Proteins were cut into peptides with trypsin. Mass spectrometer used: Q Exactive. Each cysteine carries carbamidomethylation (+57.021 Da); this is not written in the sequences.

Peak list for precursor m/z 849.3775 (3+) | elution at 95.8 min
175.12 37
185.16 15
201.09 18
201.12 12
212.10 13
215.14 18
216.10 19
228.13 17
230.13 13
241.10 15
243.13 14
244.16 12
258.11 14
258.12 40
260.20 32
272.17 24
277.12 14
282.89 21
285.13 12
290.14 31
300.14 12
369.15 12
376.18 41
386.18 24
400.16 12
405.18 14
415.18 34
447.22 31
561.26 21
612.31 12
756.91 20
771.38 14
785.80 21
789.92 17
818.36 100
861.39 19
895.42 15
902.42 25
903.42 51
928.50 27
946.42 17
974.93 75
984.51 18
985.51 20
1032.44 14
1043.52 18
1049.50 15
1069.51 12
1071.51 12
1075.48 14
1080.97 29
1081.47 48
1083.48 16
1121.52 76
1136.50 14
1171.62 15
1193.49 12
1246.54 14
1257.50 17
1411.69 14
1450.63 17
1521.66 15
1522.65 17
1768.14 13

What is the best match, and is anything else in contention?
WAQPDPMAQAGFYHQPASTGDDR
Match confidence: 0.99

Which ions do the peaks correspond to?
y1 at 175.12; a2 at 230.13; b2 at 258.12; y2 at 290.14; int PMA at 300.14; b3-NH3 at 369.15; b3 at 386.18; y3 at 405.18; y8 at 818.36; y9 at 946.42; y18++ at 974.93; y19++ at 1032.44; y20++ at 1080.97; y20++ isotope at 1081.47; y10 at 1083.48; y11 at 1246.54; y13 at 1450.63; y14 at 1521.66; y14 isotope at 1522.65

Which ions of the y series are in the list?
y1, y2, y3, y8, y9, y10, y11, y13, y14, y18, y19 and y20.

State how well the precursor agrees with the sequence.
Calculation gives m/z 849.3766, hence an error of +1.0 ppm.